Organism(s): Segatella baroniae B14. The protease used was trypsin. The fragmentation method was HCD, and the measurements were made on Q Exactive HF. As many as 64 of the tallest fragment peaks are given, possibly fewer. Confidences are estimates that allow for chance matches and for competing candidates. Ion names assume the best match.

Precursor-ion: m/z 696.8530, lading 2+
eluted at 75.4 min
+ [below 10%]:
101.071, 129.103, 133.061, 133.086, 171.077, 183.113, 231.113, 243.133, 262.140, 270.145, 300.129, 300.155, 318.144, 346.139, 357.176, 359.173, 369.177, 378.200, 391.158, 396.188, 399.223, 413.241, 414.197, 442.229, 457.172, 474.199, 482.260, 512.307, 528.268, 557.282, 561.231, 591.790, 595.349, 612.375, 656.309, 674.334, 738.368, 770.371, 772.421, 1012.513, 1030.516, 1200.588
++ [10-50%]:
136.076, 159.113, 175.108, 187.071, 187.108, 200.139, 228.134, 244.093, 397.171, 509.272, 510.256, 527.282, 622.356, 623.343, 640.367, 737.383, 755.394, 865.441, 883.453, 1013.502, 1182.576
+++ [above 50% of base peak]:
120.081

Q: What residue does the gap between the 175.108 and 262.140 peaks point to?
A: The two peaks differ by 87.032; this matches serine (S), residue mass 87.032.

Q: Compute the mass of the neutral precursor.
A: Subtract 1.00728 from the m/z and multiply the result by 2: 1391.691 Da.

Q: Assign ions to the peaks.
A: y_2+ (175.108); y_3+ (262.140); y_5+ (510.256); b_2+ (228.134); b_4+ (414.197); b_5+ (527.282); b_6+ (640.367); b_7+ (755.394); b_8+ (883.453); b_9+ (1030.516); b_4-H2O+ (396.188); b_4-NH3+ (397.171); b_5-H2O+ (509.272); b_6-H2O+ (622.356); b_6-NH3+ (623.343); b_7-H2O+ (737.383); b_7-NH3+ (738.368); b_8-H2O+ (865.441); b_9-H2O+ (1012.513); b_9-NH3+ (1013.502); b_11-H2O+ (1200.588); a_1+ (101.071); a_2+ (200.139); a_6+ (612.375); internal-SV-CO (159.113); internal-GE (187.071); internal-SV (187.108); internal-EL (243.133); internal-DQ (244.093); internal-GEL (300.155); internal-IDQ (357.176); internal-DQF (391.158); internal-VGEL (399.223); internal-GELI (413.241); immonium F (120.081)

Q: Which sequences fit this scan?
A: QVGELIDQFTSVG, 99%

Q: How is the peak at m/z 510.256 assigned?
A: Assignment for m/z 510.256: y_5+, i.e. the last 5 residues (FTSVG), charge 1+.